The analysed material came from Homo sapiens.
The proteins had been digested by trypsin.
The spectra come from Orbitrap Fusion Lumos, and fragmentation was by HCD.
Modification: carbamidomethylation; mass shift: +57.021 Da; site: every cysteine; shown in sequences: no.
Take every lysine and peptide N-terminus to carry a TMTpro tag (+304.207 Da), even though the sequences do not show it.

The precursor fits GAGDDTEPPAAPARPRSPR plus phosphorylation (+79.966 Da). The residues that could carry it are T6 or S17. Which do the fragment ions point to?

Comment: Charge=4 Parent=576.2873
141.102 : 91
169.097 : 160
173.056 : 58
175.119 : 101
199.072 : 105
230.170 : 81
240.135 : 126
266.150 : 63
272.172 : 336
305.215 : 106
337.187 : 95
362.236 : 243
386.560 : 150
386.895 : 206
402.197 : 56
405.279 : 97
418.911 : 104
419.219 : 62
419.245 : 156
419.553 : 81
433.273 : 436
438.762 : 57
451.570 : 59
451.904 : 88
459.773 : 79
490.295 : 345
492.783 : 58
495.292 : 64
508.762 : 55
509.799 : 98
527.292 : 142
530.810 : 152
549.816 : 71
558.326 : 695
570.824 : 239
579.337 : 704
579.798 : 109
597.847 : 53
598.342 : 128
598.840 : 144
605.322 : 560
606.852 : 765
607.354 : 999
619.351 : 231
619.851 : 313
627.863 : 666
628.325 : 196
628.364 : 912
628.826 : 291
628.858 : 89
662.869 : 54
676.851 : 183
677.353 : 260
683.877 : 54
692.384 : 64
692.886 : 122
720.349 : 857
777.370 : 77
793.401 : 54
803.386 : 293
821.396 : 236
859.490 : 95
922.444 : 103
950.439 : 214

The modification is placed on S17, which gives GAGDDTEPPAAPARPRS[Phospho]PR. Ion(s) y(11)²⁺ at 628.325, b(6) at 821.396 and b(7) at 950.439: match for S17, no match for T6.

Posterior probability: 0.99
Marked peaks: internal PA-CO (141.102), internal PA (169.097), internal GD (173.056), y(1) (175.119), internal PAA (240.135), internal PPA (266.150), y(2) (272.172), intact tag (305.215), internal PPAA (337.187), b(1) (362.236), a(2) (405.279), y(11)³⁺ (419.219), y(11)³⁺ isotope (419.553), b(2) (433.273), y(12)³⁺ (451.570), y(12)³⁺ isotope (451.904), y(8)-H3PO4²⁺ (459.773), b(3) (490.295), y(9)-H3PO4²⁺ (495.292), y(8)²⁺ (508.762), y(10)-H3PO4²⁺ (530.810), y(11)-H3PO4²⁺ (579.337), y(10)²⁺ (579.798), b(4) (605.322), y(12)-H3PO4²⁺ (627.863), y(11)²⁺ (628.325), y(12)-H3PO4²⁺ isotope (628.364), y(11)²⁺ isotope (628.826), y(12)²⁺ (676.851), y(12)²⁺ isotope (677.353), y(13)-H3PO4²⁺ (692.384), b(5) (720.349), a(6) (793.401), b(6)-H2O (803.386), b(6) (821.396), a(7) (922.444), b(7) (950.439)